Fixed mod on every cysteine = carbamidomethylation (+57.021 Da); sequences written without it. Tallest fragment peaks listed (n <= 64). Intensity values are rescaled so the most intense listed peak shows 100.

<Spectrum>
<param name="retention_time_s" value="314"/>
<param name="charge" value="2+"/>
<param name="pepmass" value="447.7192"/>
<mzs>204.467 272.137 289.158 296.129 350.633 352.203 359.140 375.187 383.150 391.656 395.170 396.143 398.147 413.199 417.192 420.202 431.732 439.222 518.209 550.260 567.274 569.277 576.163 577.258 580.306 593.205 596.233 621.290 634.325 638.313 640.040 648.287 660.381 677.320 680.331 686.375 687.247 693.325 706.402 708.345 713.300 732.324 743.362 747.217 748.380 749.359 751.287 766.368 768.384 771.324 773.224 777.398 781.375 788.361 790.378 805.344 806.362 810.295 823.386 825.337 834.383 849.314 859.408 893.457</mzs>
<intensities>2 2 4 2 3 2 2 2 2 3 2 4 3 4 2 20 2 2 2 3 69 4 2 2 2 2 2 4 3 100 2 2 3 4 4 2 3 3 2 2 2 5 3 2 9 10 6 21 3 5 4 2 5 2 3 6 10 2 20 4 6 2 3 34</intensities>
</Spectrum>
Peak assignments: 289.158: y2+ | 420.202: y3+ | 567.274: y4+ | 638.313: y5+ | 766.368: y6+ | 823.386: y7+ | 272.137: y2-NH3+ | 621.290: y5-NH3+ | 806.362: y7-NH3+
Interpretation: AGQAFMNR
Conf.: 99%
PTMs: none; Elemental formula: C37H59N13O11S; Calculated monoisotopic mass: 893.4178 Da; Intensity explained: 55%; Observed mass: 893.424 Da; Order not shown by the fragments: N7-R8

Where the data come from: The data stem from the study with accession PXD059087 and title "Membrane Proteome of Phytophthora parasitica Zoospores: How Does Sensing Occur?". The sample was obtained from Phytophthora nicotianae. Experimental condition: material: zoospore flagella membrane fraction; time: zoospore stage; medium: V8 liquid medium, then 2% water agar for 7 days, zoospores released in water; extract: membrane-enriched (Mem-PER), SDS-PAGE gel band in-gel tryptic digest. Protein digestion was performed with trypsin. The instrument in this experiment was timsTOF Pro.